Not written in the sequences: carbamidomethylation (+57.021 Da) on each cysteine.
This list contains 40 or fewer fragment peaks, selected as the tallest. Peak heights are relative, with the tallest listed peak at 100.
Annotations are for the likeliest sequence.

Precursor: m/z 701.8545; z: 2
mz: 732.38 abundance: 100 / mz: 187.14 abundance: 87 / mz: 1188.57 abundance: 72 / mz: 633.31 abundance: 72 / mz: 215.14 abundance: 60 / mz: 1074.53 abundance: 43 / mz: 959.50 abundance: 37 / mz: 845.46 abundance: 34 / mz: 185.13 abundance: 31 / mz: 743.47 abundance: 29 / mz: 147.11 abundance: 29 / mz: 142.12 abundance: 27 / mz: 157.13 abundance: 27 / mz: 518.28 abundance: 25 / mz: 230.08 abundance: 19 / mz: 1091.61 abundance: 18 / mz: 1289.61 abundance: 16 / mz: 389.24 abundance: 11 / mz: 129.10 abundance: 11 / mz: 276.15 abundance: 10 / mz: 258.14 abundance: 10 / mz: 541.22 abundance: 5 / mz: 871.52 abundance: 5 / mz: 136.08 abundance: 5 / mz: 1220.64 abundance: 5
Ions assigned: 732.38 = y6 | 187.14 = a2 | 1188.57 = y10 | 633.31 = y5 | 215.14 = b2 | 1074.53 = y9 | 959.50 = y8 | 845.46 = y7 | 147.11 = y1 | 518.28 = y4 | 230.08 = int ND | 1289.61 = y11 | 389.24 = y3 | 129.10 = y1-H2O | 276.15 = y2 | 258.14 = y2-H2O | 541.22 = b5-NH3
Suggested sequence: LTNDNLVDELEK
How sure: 0.99
Modifications: none | Elemental formula: C59H99N15O24 | Bond coverage: 11 of 11 | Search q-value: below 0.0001 | Source protein: 4-hydroxy-3-methylbut-2-en-1-yl diphosphate synthase (flavodoxin) (ispG, Q88PJ7) | Location: 338-349 | Organism: Pseudomonas putida | Precursor neutral mass: 1401.694 Da

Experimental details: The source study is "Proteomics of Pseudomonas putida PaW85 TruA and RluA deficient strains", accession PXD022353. Source organism: Pseudomonas putida KT2440. Proteins were digested with trypsin. Spectra from LTQ Orbitrap XL.